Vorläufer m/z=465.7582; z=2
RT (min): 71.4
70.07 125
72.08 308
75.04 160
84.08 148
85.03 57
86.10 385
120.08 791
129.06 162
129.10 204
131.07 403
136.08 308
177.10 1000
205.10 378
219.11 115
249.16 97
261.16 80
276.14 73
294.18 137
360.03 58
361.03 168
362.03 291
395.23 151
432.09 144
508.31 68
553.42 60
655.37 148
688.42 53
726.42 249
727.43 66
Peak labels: imm(K-NH3) = 84.08; imm(L/I) = 86.10; imm(F) = 120.08; y1-H2O = 129.10; a2 = 177.10; b2 = 205.10; int. FA = 219.11; int. FI = 261.16; b3 = 276.14; y2 = 294.18; y3 = 395.23; y4 = 508.31; y6 = 726.42
Top candidate: GFAFITFK
Probability correct: 99%
PTMs: none; Calculated monoisotopic mass: 929.5011 Da; Precursor error: +0.8 ppm; Share of listed intensity explained: 59%; Cleavages seen: 5 of 7; Neutral mass: 929.502 Da; Order not fixed by the main ion series: G1-F2, F7-K8

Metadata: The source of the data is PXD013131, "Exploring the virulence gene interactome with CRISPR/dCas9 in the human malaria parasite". The sample analysed here came from Plasmodium falciparum 3D7. Formaldehyde cross-linked ring-stage parasites, nuclear chromatin sonicated, anti-HA immunoprecipitation of dCas9-3HA, on-bead trypsin/LysC digestion, C18 StageTip desalting; nanoLC-MS/MS data-dependent label-free on Q Exactive HF-X. The sample: strain: 3D7. The protease here was trypsin. Spectra were acquired by HCD fragmentation; the instrument was Q Exactive HF-X.